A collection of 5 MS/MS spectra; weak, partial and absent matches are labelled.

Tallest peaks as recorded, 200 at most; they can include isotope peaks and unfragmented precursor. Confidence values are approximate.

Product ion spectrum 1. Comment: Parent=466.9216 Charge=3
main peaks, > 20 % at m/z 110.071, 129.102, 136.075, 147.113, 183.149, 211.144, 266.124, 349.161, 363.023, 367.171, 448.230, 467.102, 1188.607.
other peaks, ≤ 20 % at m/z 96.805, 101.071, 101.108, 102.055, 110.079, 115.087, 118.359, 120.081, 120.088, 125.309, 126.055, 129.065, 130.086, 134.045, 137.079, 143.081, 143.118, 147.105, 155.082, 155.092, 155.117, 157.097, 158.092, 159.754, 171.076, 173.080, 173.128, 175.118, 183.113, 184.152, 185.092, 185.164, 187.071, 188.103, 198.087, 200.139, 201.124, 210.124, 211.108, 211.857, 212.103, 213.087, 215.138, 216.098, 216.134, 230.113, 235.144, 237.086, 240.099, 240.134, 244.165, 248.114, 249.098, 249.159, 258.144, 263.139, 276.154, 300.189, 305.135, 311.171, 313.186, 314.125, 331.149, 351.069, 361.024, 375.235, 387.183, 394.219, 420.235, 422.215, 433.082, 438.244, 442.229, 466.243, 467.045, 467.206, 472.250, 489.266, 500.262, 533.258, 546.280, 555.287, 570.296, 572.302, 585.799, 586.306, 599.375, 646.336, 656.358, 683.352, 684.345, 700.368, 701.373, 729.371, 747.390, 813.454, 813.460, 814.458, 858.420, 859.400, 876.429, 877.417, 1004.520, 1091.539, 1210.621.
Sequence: PLPSKETIEQEK - 99%
Modifications: none
Share of listed intensity explained: 33%
Measured neutral mass: 1397.743 Da
Labelled peaks:
* 101.071 = imm Q
* 101.108 = imm K
* 102.055 = imm E
* 129.102 = y1-H2O
* 130.086 = y1-NH3
* 147.113 = y1
* 183.149 = a2
* 184.152 = a2 M+1
* 211.144 = b2
* 258.144 = y2-H2O
* 276.154 = y2
* 313.186 = int. PSK
* 387.183 = y3-NH3
* 442.229 = int. PSKE
* 489.266 = b9-H2O²⁺
* 533.258 = y4
* 546.280 = y9²⁺
* 585.799 = y10-H2O²⁺
* 586.306 = y10-H2O²⁺ M+1
* 646.336 = y5
* 656.358 = int. PSKETI
* 729.371 = y6-H2O
* 747.390 = y6
* 858.420 = y7-H2O
* 859.400 = y7-NH3
* 876.429 = y7
* 1004.520 = y8
* 1091.539 = y9
* 1188.607 = y10

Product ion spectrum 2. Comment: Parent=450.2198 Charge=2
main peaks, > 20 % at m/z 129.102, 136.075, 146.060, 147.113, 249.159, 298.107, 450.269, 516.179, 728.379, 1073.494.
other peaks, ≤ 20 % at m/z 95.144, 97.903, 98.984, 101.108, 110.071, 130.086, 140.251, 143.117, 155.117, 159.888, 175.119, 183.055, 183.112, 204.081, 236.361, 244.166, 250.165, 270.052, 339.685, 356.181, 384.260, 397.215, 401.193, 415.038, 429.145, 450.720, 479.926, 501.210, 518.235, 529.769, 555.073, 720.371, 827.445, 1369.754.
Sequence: KAALSMC(triox)K - 90%
Modifications: trioxidation on C7
Share of listed intensity explained: 29%
Measured neutral mass: 898.425 Da
Labelled peaks:
* 101.108 = a1
* 129.102 = y1-H2O
* 130.086 = y1-NH3
* 147.113 = y1
* 183.112 = b2-NH3
* 298.107 = y2
* 384.260 = b4
* 429.145 = y3
* 516.179 = y4

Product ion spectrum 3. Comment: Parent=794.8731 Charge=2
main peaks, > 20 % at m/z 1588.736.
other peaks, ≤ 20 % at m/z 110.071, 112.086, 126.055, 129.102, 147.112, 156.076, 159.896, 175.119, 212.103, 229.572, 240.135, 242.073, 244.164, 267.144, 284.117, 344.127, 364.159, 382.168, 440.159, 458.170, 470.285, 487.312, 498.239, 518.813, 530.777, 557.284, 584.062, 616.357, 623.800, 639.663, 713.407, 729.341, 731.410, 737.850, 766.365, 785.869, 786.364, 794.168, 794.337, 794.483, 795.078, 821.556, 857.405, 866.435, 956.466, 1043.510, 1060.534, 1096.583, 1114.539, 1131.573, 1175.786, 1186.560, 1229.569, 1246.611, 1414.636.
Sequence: GGPMDASVEEEGVRR - 90%
Modifications: none
Share of listed intensity explained: 83%
Measured neutral mass: 1587.732 Da
Labelled peaks:
* 112.086 = imm R-NH3
* 175.119 = y1
* 212.103 = b3
* 344.127 = int. PMD
* 440.159 = b5-H2O
* 458.170 = b5
* 470.285 = y4-NH3
* 487.312 = y4
* 530.777 = y9²⁺
* 557.284 = y10-H2O²⁺
* 616.357 = y5
* 623.800 = y11²⁺
* 729.341 = y13-NH3²⁺
* 737.850 = y13²⁺
* 766.365 = y14²⁺
* 785.869 = prec-H2O²⁺
* 786.364 = prec-H2O²⁺ M+1
* 857.405 = y7-NH3
* 956.466 = y8-NH3
* 1043.510 = y9-NH3
* 1060.534 = y9
* 1114.539 = y10-NH3
* 1131.573 = y10
* 1229.569 = y11-NH3
* 1246.611 = y11
* 1414.636 = b14
* 1588.736 = prec

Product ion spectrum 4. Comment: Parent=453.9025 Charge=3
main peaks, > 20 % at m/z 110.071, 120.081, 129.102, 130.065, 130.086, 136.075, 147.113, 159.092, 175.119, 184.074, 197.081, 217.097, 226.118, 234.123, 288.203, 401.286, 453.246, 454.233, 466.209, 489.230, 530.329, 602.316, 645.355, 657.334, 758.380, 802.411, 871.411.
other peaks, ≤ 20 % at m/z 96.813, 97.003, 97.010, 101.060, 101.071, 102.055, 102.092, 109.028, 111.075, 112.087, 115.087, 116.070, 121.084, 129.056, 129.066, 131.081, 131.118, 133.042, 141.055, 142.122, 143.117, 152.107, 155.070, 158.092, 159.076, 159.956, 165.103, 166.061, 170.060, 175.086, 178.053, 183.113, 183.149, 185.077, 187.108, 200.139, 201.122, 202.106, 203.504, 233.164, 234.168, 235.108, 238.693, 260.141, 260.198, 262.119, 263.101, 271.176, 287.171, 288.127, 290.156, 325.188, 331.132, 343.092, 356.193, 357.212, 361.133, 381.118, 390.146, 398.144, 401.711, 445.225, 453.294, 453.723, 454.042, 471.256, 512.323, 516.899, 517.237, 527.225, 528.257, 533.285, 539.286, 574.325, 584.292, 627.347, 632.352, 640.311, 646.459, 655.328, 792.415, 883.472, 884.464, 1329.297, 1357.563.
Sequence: KSASDLTWD(-h2o)NLK - 90%
Modifications: dehydration on D9
Share of listed intensity explained: 32%
Measured neutral mass: 1358.686 Da
Labelled peaks:
* 129.102 = y1-H2O
* 130.086 = y1-NH3
* 147.113 = y1
* 159.092 = imm W
* 260.198 = y2
* 287.171 = b3
* 356.193 = b4-H2O
* 357.212 = y3-NH3
* 361.133 = int. SASD
* 398.144 = int. WD(-h2o)N
* 445.225 = b8²⁺
* 453.246 = y4-H2O
* 471.256 = y4
* 489.230 = b5
* 528.257 = y9-H2O²⁺
* 602.316 = b6
* 640.311 = y5-NH3
* 657.334 = y5
* 758.380 = y6

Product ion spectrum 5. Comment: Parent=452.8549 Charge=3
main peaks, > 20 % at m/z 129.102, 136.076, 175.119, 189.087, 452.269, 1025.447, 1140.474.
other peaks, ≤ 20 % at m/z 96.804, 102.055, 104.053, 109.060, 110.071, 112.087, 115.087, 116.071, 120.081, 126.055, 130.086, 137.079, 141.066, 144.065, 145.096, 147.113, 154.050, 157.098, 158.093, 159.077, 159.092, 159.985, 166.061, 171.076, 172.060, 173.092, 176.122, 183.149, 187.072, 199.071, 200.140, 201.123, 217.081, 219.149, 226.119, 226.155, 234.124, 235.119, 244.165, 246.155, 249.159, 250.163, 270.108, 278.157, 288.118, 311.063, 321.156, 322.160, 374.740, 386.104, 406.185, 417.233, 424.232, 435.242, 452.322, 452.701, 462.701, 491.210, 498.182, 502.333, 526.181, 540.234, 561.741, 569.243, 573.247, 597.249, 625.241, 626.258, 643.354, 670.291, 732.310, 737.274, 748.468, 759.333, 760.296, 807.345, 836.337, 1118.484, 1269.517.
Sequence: unknown
Measured neutral mass: 1355.543 Da

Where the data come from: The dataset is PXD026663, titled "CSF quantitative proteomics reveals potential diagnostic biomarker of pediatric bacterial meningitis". Organism(s): Homo sapiens. Protein cleavage by trypsin. Spectra from Q Exactive. Fragment peaks have been charge-reduced to 1+ wherever their charge could be determined.